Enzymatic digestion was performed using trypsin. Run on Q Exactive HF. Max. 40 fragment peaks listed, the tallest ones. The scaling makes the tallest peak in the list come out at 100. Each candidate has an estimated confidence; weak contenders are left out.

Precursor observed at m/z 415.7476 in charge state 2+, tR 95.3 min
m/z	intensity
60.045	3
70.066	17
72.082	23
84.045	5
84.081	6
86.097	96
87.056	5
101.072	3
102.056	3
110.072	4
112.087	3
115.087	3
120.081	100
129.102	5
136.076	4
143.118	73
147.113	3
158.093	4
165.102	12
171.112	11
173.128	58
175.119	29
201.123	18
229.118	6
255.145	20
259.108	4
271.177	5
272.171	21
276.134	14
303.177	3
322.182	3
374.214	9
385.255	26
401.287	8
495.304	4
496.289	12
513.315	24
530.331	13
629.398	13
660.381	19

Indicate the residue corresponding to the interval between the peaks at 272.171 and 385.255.
The step is 113.084; leucine or isoleucine (L/I) has residue mass 113.084 and matches it.

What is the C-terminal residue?
R, arginine.

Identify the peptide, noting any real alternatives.
#1 GLFQLPR (0.99)

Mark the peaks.
175.119 = y1; 272.171 = y2; 385.255 = y3; 513.315 = y4; 660.381 = y5; 171.112 = b2; 158.093 = y1-NH3; 255.145 = y2-NH3; 495.304 = y4-H2O; 496.289 = y4-NH3; 322.182 = y5-NH3++; 143.118 = a2; 276.134 = internal FQ; 70.066 = immonium P; 84.045 = immonium Q-NH3; 86.097 = immonium L/I; 101.072 = immonium Q; 112.087 = immonium R-NH3; 120.081 = immonium F

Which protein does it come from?
Uncharacterized protein (LOC100805184, I1N4L5), residues 242 to 248.

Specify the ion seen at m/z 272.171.
The peak at m/z 272.171 belongs to y2, i.e. the last 2 residues (PR), charge 1+.